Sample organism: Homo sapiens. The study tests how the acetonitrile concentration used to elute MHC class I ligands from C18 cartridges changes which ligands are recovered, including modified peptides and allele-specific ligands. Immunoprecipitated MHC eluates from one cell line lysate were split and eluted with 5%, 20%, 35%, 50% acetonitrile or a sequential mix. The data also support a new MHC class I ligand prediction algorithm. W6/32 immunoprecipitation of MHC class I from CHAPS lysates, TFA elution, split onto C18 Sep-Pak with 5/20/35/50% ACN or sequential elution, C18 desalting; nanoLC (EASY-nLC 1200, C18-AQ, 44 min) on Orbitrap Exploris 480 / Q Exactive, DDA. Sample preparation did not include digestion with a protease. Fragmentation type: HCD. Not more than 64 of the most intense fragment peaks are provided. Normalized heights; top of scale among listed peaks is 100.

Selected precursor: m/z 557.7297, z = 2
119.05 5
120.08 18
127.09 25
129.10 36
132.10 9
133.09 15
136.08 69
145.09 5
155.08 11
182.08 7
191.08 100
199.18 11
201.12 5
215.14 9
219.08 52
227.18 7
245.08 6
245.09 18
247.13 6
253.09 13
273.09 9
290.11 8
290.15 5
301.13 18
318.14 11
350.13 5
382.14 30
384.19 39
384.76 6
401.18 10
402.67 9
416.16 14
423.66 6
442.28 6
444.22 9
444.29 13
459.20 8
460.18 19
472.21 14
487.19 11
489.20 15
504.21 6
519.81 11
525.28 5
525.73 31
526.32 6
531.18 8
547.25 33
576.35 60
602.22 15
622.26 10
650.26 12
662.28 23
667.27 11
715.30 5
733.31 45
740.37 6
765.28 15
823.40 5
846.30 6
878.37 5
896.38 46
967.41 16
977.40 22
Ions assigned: 132.10 y1; 136.08 imm Y; 155.08 b2-CH4SO; 191.08 a2; 219.08 b2; 247.13 y2; 253.09 int(HD); 301.13 int(YH); 318.14 b3-CH4SO; 350.13 int(YAD); 382.14 b3; 384.19 y3; 416.16 int(DYH); 487.19 int(ADYH); 504.21 b5-CH4SO; 525.73 p-CH4SO(2+); 531.18 int(DYHD); 547.25 y4; 662.28 y5; 667.27 b6-CH4SO; 715.30 y6-H2O; 733.31 y6; 878.37 y7-H2O; 896.38 y7; 967.41 y8
Peptide: M(ox)AYADYHDL
Probability correct: 0.99
Competing matches: -
Theoretical neutral mass: 1113.4437 Da | Precursor mass error: +1.0 ppm | Backbone bonds with an ion: 8 of 8 | Precursor neutral mass: 1113.445 Da | Order not shown by the fragments: none